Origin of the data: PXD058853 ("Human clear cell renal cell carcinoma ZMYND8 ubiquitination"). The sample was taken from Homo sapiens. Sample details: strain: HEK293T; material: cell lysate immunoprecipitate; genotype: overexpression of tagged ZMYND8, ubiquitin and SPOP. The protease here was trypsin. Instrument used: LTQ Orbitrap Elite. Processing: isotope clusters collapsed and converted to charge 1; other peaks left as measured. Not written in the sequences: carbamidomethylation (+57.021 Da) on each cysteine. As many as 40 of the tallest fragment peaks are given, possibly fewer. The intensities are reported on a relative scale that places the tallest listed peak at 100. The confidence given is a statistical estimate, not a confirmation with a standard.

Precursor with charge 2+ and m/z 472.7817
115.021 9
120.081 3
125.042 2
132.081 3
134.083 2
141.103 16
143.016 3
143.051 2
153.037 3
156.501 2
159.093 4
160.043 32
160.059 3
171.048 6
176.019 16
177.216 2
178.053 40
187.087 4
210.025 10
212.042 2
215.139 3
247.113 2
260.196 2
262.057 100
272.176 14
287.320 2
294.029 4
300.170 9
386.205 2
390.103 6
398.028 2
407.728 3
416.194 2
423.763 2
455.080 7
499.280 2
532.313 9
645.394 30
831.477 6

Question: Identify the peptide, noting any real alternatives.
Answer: IWLGSQIK
Conf.: good, 95%

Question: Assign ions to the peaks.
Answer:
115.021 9 ?
120.081 3 ?
125.042 2 ?
132.081 3 ?
134.083 2 ?
141.103 16 ?
143.016 3 ?
143.051 2 ?
153.037 3 ?
156.501 2 ?
159.093 4 Imm-W
160.043 32 ?
160.059 3 ?
171.048 6 ?
176.019 16 ?
177.216 2 ?
178.053 40 ?
187.087 4 ?
210.025 10 ?
212.042 2 ?
215.139 3 ?
247.113 2 ?
260.196 2 y2
262.057 100 ?
272.176 14 a2
287.320 2 ?
294.029 4 ?
300.170 9 b2
386.205 2 internal LGSQ
390.103 6 ?
398.028 2 ?
407.728 3 y7-NH3++
416.194 2 ?
423.763 2 ?
455.080 7 ?
499.280 2 ?
532.313 9 y5
645.394 30 y6
831.477 6 y7

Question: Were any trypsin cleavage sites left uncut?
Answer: No.

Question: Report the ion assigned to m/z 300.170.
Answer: The identity of the m/z 300.170 peak is b2: the first 2 residues (IW), charge 1+.